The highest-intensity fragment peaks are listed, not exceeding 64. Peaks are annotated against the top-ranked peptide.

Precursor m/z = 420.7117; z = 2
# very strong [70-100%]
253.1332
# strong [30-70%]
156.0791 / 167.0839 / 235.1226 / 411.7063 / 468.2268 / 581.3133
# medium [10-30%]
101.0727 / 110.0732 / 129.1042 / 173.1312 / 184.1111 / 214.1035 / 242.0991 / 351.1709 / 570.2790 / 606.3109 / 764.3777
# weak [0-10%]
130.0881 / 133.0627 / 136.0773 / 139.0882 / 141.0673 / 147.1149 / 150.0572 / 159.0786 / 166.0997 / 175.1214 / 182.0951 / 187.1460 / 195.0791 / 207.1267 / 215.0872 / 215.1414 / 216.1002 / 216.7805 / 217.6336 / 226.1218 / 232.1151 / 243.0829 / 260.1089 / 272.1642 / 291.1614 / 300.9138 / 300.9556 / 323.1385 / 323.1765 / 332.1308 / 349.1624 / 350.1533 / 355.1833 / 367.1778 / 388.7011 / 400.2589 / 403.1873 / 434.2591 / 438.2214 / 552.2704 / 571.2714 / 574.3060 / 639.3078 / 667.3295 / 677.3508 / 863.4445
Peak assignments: y1 +H 156.08; y2 +P 253.13; y3 +N 367.18; y4 +T 468.23; y5 +I 581.31; y5(2+) 291.16; b2 +QM 260.11; y2-H2O 235.12; y3-NH3 350.15; b2-H2O 242.10; b2-NH3 243.08; b3-H2O 355.18; b5-H2O 570.28; b6-H2O 667.33; a1 101.07; a2 232.12; precursor-H2O(2+) 411.71; internal IT-CO 187.15; internal IT 215.14; internal TN 216.10; imm H 110.07
Suggested sequence: QMITNPH
Conf.: confident
Mods: none | Molecular formula: C35H57N11O11S | Calculated monoisotopic mass: 839.3960 Da | Share of listed intensity explained: 54% | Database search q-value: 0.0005 | From protein: Chaperone protein DnaK (dnaK, A0A1D2KP24) | Protein positions: 56-62 | Taxon: Brochothrix thermosphacta | Observed mass: 839.409 Da | Specificity: one end was not made by the enzyme | Stretches of unproven order: Q1-M2

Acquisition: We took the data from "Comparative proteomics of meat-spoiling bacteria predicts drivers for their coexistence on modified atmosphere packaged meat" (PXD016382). Sample details: material: bacterial cells; medium: meat simulation medium; time: exponential growth phase. The peptides come from proteins digested with trypsin. Spectra were recorded on Q Exactive HF-X using HCD fragmentation.